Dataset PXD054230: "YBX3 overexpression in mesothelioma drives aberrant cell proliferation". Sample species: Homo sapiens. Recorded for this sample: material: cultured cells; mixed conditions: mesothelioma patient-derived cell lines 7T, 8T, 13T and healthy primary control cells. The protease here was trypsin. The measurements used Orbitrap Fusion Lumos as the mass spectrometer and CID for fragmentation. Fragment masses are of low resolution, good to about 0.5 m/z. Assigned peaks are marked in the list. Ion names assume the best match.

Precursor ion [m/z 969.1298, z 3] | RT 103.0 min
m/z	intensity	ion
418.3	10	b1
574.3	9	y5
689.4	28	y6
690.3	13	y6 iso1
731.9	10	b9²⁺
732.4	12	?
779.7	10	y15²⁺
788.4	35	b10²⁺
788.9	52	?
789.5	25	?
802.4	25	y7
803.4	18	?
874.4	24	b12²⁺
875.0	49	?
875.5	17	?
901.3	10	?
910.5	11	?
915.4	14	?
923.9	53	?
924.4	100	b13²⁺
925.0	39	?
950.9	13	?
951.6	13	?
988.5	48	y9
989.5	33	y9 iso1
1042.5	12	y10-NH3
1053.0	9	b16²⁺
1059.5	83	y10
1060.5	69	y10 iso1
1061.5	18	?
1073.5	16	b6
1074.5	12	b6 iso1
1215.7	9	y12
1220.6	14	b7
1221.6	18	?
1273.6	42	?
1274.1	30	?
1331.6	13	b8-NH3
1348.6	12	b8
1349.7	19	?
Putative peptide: [TMTpro]-IYDDDFFQNLDGVAN[Deamidated]ALDNVDAR (confidence 0.55); alternatively [TMTpro]-IYDDDFFQNLDGVANALDN[Deamidated]VDAR (confidence 0.25)
The doubt is over which residue is modified.
Neutral mass: 2904.368 Da